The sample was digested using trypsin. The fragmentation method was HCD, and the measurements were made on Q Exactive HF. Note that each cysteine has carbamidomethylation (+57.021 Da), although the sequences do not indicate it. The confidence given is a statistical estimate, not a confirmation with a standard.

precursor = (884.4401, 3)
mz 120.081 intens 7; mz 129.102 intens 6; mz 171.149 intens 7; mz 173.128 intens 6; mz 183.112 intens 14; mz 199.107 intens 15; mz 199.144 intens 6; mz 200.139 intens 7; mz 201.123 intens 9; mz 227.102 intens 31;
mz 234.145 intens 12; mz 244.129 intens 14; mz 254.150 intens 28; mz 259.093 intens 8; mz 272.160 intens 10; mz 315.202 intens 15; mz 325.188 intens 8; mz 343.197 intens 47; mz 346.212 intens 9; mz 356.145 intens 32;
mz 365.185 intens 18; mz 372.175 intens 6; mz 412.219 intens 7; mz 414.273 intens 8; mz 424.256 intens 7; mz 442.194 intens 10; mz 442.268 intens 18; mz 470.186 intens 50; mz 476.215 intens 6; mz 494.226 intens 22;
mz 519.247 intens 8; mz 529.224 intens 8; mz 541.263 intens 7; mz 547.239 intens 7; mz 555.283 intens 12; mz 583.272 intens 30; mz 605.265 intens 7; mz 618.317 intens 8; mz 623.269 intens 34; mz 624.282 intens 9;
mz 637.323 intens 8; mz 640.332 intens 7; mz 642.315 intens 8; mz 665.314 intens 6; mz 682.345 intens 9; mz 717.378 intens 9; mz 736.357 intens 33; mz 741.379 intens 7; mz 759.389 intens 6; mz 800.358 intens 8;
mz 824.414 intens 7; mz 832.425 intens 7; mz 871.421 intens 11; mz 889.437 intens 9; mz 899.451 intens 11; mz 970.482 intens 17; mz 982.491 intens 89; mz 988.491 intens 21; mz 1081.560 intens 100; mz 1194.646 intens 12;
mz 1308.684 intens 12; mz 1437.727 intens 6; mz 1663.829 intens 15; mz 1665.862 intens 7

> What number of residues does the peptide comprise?
The peptide is 25 residues long.

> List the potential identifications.
VTAAVSETTGAPEENIVVFIEEMSK
Est. probability: 99%

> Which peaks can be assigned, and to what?
1081.56 (y9) | 982.49 (y8) | 470.19 (int PEEN) | 343.20 (b4) | 623.27 (y5) | 736.36 (y6) | 356.15 (int PEE) | 227.10 (int PE) | 583.27 (int PEENI) | 254.15 (b3-H2O) | 494.23 (y4) | 988.49 (b11) | 365.19 (y3) | 442.27 (b5) | 970.48 (b11-H2O) | 315.20 (a4) | 1663.83 (y14) | 199.11 (int PE-CO) | 183.11 (b2-H2O) | 244.13 (int TAA) | 1308.68 (y11) | 234.15 (y2) | 1194.65 (y10) | 899.45 (b10-H2O) | 272.16 (b3) | 201.12 (b2) | 682.35 (int PEENIV) | 346.21 (int VVF) | 414.27 (a5) | 519.25 (int FIEE) | 259.09 (int EE) | 325.19 (b4-H2O) | 832.43 (y14(2+)) | 120.08 (immonium F) | 741.38 (b8-H2O) | 424.26 (b5-H2O) | 171.15 (int VV-CO) | 640.33 (b7-H2O) | 605.27 (y5-H2O) | 199.14 (int VV) | 759.39 (b8) | 372.18 (int IEE) | 129.10 (y1-H2O) | 173.13 (a2) | 1437.73 (y12) | 476.22 (y4-H2O)

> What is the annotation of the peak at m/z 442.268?
At m/z 442.268: b5, corresponding to the first 5 residues (VTAAV), charge 1+.

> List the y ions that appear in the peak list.
y2, y3, y4, y5, y6, y8, y9, y10, y11, y12 and y14.

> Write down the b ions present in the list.
b2, b3, b4, b5, b8 and b11.